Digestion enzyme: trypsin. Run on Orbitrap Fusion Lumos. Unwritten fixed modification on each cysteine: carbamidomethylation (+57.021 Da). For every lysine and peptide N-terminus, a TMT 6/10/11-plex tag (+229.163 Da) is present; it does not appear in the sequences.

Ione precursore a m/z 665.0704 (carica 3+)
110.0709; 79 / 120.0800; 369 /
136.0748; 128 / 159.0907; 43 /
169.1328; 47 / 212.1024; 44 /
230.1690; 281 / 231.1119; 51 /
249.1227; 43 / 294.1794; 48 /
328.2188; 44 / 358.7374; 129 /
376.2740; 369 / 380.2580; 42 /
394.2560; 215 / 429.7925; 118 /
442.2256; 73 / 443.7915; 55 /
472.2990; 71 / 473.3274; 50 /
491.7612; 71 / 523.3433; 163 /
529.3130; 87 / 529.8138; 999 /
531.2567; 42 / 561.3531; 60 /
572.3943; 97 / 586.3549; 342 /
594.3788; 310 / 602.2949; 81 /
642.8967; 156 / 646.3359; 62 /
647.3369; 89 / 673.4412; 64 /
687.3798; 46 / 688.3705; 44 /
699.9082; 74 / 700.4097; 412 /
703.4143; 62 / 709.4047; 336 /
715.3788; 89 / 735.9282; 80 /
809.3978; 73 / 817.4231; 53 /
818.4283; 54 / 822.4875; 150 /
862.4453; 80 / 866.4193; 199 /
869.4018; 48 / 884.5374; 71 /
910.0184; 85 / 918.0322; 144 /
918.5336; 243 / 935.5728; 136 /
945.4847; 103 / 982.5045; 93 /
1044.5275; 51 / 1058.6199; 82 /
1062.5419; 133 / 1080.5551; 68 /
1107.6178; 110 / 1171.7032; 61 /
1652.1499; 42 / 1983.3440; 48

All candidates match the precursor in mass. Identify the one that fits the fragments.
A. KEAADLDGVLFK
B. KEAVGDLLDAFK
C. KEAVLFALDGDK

B: KEAVGDLLDAFK. The b and y ion matches total 5 for A, 18 for B and 5 for C.

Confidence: almost certain
Peak annotations:
- imm F, 120.0800
- tag ion, 230.1690
- b2(2+), 358.7374
- y1, 376.2740
- b3(2+), 394.2560
- b4(2+), 443.7915
- b5(2+), 472.2990
- y2, 523.3433
- b6(2+), 529.8138
- b7(2+), 586.3549
- y3, 594.3788
- b8(2+), 642.8967
- b9(2+), 700.4097
- y4, 709.4047
- b10(2+), 735.9282
- y5, 822.4875
- y6, 935.5728
- b6, 1058.6199
- y8, 1107.6178
- b7, 1171.7032